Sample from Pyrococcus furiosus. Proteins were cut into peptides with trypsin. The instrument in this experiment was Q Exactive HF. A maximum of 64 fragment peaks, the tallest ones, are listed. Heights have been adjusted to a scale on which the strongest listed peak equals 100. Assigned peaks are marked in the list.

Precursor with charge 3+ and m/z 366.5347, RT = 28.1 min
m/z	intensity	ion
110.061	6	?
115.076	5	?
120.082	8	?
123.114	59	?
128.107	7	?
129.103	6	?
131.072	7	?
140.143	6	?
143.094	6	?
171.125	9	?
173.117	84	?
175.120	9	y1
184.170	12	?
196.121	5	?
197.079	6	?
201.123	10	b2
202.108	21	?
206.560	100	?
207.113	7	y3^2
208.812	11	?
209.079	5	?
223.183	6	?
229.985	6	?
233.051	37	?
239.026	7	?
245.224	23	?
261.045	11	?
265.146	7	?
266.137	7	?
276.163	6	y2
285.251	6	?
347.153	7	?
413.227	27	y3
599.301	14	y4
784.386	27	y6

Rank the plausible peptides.
1. ISLGQWHTR: confident